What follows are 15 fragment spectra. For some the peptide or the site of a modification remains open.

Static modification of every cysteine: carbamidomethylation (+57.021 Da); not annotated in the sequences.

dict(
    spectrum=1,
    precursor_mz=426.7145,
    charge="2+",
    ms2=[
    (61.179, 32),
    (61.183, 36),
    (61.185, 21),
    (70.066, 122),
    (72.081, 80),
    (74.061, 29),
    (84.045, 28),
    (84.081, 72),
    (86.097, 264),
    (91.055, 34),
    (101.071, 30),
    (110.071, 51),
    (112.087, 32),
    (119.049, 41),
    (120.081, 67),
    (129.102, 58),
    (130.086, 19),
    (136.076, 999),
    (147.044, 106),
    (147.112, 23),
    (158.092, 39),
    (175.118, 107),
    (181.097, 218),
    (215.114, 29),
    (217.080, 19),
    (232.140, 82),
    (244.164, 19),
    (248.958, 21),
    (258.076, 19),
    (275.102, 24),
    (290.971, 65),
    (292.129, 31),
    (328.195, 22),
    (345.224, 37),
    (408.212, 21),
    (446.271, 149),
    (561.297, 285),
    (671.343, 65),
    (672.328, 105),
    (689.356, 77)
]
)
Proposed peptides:
  YQDTIGR (firm, 99%)
Matched peaks: 74.061 imm. T | 84.045 imm. Q-NH3 | 86.097 imm. L/I | 101.071 imm. Q | 112.087 imm. R-NH3 | 136.076 imm. Y | 158.092 y1-NH3 | 175.118 y1 | 215.114 y2-NH3 | 217.080 internal DT | 232.140 y2 | 275.102 b2-NH3 | 292.129 b2 | 328.195 y3-NH3 | 345.224 y3 | 446.271 y4 | 561.297 y5 | 671.343 y6-H2O | 672.328 y6-NH3 | 689.356 y6

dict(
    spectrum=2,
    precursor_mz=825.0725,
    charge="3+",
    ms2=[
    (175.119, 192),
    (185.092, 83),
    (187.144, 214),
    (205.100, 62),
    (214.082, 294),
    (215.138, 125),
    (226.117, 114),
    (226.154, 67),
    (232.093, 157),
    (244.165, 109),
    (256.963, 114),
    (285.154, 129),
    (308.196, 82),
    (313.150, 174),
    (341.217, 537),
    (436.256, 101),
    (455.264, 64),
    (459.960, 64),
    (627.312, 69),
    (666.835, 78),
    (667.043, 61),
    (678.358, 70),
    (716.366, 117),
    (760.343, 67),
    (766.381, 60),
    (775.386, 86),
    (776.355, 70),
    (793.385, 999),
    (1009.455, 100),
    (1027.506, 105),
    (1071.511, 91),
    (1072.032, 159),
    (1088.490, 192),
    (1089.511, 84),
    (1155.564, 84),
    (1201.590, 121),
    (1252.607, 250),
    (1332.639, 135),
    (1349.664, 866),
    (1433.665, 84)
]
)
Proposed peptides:
  SGSVPPLQNQDPPGASENLENPPK isolated at M+1 (good, 90%)
Matched peaks: 214.082 b3-H2O | 226.117 internal PGA | 226.154 y2-H2O | 232.093 b3 | 244.165 y2 | 308.196 internal PPL | 313.150 b4-H2O | 341.217 y3 | 436.256 internal PPLQ | 455.264 y4 | 666.835 y13-NH3^2+ | 678.358 internal PPLQNQ | 1027.506 y9 | 1071.511 y20^2+ | 1155.564 y11 | 1252.607 y12 | 1332.639 y13-NH3 | 1349.664 y13

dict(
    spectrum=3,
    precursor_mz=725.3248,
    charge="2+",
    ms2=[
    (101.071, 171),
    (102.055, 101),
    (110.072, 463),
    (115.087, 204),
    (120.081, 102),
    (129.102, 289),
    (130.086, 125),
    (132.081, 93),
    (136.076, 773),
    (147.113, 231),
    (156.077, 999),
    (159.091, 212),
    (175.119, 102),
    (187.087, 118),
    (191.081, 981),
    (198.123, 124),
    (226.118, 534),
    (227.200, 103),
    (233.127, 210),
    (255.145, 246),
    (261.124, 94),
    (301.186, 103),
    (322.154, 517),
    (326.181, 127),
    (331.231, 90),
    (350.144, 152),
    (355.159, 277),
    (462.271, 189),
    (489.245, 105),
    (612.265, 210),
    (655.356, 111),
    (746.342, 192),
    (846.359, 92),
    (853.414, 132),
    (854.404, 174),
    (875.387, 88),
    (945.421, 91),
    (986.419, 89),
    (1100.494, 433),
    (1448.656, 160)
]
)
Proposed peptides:
  YWPQEAGEYAVH (firm, 99%)
Matched peaks: 101.071 imm. Q | 102.055 imm. E | 110.072 imm. H | 136.076 imm. Y | 156.077 y1 | 159.091 imm. W | 198.123 internal PQ-CO | 226.118 internal PQ | 255.145 y2 | 322.154 a2 | 326.181 y3 | 350.144 b2 | 355.159 internal PQE | 489.245 y4 | 746.342 y7 | 875.387 y8 | 986.419 y9-NH3 | 1100.494 y10

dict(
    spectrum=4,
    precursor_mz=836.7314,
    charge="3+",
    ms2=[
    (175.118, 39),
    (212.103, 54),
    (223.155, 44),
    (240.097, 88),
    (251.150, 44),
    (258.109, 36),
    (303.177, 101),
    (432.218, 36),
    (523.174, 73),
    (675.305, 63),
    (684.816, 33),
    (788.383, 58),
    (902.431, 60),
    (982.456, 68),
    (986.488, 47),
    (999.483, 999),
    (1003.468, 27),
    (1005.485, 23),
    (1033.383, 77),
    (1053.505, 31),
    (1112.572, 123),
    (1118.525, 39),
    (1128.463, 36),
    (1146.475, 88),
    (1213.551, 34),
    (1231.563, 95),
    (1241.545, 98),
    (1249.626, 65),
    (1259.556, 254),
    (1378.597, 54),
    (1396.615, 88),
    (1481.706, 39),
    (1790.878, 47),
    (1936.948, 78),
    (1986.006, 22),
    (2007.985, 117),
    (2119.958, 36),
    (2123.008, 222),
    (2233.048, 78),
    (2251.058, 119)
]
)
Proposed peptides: unknown

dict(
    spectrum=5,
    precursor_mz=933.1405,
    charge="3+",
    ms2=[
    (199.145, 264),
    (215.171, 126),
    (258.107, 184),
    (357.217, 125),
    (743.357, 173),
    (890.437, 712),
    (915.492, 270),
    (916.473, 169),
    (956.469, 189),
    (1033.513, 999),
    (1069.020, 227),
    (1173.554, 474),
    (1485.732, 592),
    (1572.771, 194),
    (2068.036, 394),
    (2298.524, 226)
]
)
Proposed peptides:
  VVSSTVSAPGPELSPSKPADGSQGGELSR isolated at M+1 (good, 90%)
Matched peaks: 199.145 b2 | 743.357 y15^2+ | 890.437 y9 | 956.469 y19^2+ | 1033.513 y21^2+ | 1069.020 y22^2+ | 1173.554 y12 | 1485.732 y15 | 1572.771 y16

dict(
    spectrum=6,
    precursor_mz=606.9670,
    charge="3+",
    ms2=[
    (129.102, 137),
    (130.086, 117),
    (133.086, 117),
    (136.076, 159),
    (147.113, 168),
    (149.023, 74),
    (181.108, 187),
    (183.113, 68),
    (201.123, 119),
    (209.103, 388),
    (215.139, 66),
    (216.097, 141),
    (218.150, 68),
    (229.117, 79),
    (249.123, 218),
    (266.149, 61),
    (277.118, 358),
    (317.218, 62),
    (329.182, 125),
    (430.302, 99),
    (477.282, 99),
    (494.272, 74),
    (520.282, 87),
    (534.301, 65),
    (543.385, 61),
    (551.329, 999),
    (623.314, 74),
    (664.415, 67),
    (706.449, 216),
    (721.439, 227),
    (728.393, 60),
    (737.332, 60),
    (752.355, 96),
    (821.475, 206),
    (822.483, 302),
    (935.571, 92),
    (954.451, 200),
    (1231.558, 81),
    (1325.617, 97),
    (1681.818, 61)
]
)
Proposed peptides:
  HATALEELSEQLEQAK plus a sodium ion in place of a proton (+21.982 Da), site not determined (good, 90%)
Matched peaks: 129.102 y1-H2O | 130.086 y1-NH3 | 147.113 y1 | 181.108 a2 | 201.123 y2-NH3 | 209.103 b2 | 218.150 y2 | 249.123 y4^2+ | 329.182 y3-NH3 | 494.272 b5 | 623.314 b6 | 752.355 b7 | 954.451 y8 | 1325.617 y11 | 1681.818 y15

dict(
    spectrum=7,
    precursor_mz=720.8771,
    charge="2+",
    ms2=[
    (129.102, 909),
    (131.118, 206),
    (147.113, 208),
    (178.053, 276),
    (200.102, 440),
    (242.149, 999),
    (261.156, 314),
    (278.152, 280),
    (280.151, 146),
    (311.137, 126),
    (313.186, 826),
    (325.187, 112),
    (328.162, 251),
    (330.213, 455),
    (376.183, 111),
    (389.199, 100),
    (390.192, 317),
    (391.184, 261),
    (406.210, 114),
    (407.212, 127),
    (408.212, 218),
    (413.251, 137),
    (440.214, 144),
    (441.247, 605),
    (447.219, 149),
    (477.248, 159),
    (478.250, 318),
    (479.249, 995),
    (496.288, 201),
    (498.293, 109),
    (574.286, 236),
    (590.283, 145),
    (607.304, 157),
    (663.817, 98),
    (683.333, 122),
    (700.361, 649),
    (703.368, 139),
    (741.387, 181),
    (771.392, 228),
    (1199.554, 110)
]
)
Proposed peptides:
  KLNDAQAPK(fo)ADNK (good, 90%)
Matched peaks: 129.102 y1-H2O | 147.113 y1 | 261.156 y2 | 376.183 y3 | 447.219 y4 | 683.333 y6-NH3 | 700.361 y6 | 741.387 b7 | 771.392 y7 | 1199.554 y11

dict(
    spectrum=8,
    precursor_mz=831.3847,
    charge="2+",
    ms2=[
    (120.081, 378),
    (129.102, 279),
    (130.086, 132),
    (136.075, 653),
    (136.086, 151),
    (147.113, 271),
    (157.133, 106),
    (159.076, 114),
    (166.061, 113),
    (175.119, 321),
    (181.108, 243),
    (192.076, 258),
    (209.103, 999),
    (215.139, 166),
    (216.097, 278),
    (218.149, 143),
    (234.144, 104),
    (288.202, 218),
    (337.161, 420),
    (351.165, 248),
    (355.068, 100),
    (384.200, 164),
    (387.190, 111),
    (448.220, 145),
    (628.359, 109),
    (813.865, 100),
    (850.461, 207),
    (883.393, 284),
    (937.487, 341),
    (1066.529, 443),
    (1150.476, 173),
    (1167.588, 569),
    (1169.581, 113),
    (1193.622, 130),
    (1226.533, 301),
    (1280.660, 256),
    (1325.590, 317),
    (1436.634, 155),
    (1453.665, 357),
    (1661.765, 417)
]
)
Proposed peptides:
  AHQVVEDGYEFFAK with a sodium ion in place of a proton (+21.982 Da) (unlocalised) (good, 90%)
Matched peaks: 120.081 imm. F | 129.102 y1-H2O | 130.086 y1-NH3 | 136.075 imm. Y | 147.113 y1 | 181.108 a2 | 209.103 b2 | 218.149 y2 | 337.161 b3 | 883.393 y7 | 1150.476 b10 | 1226.533 y10 | 1325.590 y11 | 1436.634 y12-NH3 | 1453.665 y12

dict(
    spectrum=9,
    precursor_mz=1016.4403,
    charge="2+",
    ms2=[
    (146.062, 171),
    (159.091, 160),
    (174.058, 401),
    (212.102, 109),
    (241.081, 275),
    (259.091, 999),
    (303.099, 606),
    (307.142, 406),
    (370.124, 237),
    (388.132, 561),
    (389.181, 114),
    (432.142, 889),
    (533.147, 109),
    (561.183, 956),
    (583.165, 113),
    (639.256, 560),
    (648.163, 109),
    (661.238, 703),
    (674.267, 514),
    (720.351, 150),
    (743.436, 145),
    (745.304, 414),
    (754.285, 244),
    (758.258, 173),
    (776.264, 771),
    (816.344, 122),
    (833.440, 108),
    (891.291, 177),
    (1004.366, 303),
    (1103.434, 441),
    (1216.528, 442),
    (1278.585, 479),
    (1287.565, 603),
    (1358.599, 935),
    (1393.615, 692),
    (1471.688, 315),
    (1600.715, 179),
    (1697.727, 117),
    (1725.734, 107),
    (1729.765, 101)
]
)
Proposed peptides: no reliable match

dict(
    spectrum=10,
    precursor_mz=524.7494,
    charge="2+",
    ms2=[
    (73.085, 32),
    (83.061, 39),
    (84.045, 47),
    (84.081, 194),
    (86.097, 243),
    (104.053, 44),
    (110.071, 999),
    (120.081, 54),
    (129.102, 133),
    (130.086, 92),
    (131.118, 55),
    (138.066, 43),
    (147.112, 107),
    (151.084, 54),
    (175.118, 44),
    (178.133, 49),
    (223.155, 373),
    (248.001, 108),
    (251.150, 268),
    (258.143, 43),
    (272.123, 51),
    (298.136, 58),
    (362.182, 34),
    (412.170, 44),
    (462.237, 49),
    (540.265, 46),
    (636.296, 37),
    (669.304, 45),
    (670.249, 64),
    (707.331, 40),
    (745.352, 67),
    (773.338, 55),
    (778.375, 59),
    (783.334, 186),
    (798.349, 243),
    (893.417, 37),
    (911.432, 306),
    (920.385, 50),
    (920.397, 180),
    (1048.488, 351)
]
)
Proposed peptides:
  HLEELEEK with a sodium ion in place of a proton (+21.982 Da) (unlocalised) (good, 90%)
Matched peaks: 84.045 imm. E-H2O | 84.081 imm. K-NH3 | 86.097 imm. L/I | 110.071 imm. H | 129.102 y1-H2O | 130.086 y1-NH3 | 147.112 y1 | 223.155 a2 | 251.150 b2 | 298.136 y2 | 362.182 b3-H2O | 540.265 y4 | 669.304 y5 | 798.349 y6 | 893.417 y7-H2O | 911.432 y7 | 1048.488 prec

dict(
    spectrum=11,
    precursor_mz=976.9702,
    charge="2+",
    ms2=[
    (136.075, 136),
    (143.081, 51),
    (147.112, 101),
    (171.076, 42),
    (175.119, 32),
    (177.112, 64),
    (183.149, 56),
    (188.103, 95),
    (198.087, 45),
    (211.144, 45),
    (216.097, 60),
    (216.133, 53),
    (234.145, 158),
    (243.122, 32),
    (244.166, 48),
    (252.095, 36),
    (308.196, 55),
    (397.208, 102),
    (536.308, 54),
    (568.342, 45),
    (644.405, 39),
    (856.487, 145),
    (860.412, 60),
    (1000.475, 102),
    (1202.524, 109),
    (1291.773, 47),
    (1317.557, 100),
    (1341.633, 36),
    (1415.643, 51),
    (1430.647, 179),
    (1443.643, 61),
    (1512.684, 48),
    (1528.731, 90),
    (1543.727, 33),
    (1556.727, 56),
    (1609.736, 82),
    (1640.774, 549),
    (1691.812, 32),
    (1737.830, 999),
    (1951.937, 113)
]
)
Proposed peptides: unassigned

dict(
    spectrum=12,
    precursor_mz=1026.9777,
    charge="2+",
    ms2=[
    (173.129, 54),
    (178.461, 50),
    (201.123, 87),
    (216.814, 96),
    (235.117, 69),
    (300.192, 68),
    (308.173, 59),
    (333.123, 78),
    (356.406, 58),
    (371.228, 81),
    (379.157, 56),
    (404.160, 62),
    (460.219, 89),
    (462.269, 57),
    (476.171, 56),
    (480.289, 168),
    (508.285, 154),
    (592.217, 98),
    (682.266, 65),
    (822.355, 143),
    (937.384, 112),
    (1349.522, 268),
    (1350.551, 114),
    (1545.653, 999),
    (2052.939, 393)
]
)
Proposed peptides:
  SLVAHPVPAEDDTCNSQGR (good, 90%)
Matched peaks: 173.129 a2 | 201.123 b2 | 235.117 internal HP | 300.192 b3 | 308.173 internal VAH | 371.228 b4 | 480.289 a5 | 508.285 b5 | 822.355 y7 | 937.384 y8 | 1349.522 y12 | 1545.653 y14 | 2052.939 prec

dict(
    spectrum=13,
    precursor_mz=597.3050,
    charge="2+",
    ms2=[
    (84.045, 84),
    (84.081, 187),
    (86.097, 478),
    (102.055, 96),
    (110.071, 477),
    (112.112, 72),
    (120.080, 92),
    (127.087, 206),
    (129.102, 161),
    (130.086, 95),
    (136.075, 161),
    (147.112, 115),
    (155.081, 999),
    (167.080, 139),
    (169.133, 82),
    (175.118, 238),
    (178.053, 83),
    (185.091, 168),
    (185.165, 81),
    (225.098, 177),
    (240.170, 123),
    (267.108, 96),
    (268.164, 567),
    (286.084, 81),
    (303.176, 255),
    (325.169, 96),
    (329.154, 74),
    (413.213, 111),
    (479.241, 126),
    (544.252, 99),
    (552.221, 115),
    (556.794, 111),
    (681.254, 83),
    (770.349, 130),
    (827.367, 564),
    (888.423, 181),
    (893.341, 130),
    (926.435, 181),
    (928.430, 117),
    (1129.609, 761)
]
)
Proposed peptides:
  (+26)-AGLVGPEMHEK (fair, 75%)
Matched peaks: 84.045 imm. E-H2O | 84.081 imm. K-NH3 | 86.097 imm. L/I | 102.055 imm. E | 110.071 imm. H | 127.087 a2 | 129.102 y1-H2O | 130.086 y1-NH3 | 147.112 y1 | 155.081 b2 | 240.170 a3 | 267.108 internal HE | 268.164 b3 | 413.213 y3 | 544.252 y4 | 770.349 y6 | 827.367 y7 | 926.435 y8

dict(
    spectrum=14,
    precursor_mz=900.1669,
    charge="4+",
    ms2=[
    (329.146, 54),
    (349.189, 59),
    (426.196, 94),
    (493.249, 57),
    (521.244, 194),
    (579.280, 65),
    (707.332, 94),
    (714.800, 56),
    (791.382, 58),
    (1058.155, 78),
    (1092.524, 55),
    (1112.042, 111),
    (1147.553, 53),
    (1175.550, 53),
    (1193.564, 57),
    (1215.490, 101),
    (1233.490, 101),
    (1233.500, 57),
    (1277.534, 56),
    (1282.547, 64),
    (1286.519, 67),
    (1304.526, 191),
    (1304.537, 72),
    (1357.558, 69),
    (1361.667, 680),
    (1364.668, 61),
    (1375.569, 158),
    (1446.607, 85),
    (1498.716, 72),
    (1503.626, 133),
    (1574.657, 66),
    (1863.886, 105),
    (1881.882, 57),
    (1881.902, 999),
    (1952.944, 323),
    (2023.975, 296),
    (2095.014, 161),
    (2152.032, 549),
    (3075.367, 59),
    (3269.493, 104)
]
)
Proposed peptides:
  SSGPPPPSGSSGSEAAAGAAAPASQHPATGTGAVQTEAMK + a sodium ion in place of a proton (+21.982 Da) (site open) (tentative, 40%)
Matched peaks: 329.146 b4 | 349.189 y3 | 426.196 b5 | 521.244 internal PASQH | 579.280 y5 | 707.332 b8 | 1058.155 y35^3+ | 1092.524 y11 | 1112.042 y24^2+ | 1147.553 y25^2+ | 1193.564 y12 | 1215.490 b14-H2O | 1233.500 b14 | 1286.519 b15-H2O | 1304.537 b15 | 1357.558 b16-H2O | 1361.667 y14 | 1375.569 b16 | 1446.607 b17 | 1498.716 y15 | 1503.626 b18 | 1574.657 b19 | 1863.886 y19-H2O | 1881.902 y19 | 1952.944 y20 | 2023.975 y21 | 2095.014 y22 | 2152.032 y23 | 3075.367 y34 | 3269.493 y36

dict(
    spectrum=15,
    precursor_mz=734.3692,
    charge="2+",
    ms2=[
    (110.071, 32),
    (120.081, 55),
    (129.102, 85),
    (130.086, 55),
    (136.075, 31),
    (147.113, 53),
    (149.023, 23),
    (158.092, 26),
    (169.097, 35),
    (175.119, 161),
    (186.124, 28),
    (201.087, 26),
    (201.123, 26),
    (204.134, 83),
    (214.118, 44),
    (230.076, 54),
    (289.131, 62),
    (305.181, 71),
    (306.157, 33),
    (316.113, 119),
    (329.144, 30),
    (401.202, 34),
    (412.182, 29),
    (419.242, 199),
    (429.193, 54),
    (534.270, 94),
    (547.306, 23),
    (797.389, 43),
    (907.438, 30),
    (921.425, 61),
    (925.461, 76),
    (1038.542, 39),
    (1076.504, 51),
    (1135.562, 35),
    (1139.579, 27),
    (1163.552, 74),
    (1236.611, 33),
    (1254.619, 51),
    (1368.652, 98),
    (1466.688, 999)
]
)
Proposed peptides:
  VNDTIQIDLETGK + a sodium ion in place of a proton (+21.982 Da) (site open) (good, 90%)
Matched peaks: 129.102 y1-H2O | 130.086 y1-NH3 | 147.113 y1 | 186.124 a2 | 204.134 y2 | 214.118 b2 | 305.181 y3 | 329.144 b3 | 401.202 internal LETG | 412.182 b4-H2O | 547.306 y5 | 907.438 y8-H2O | 921.425 b8 | 925.461 y8 | 1038.542 y9 | 1135.562 a10 | 1139.579 y10 | 1163.552 b10 | 1236.611 y11-H2O | 1254.619 y11 | 1368.652 y12

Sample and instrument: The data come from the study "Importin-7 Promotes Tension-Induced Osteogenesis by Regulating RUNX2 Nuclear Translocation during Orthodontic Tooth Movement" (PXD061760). The sample under study is from Rattus norvegicus. Peptides were produced with trypsin as the protease. Acquired on Q Exactive. The peak lists were processed by MaxQuant, which moves fragments of known charge to their 1+ m/z.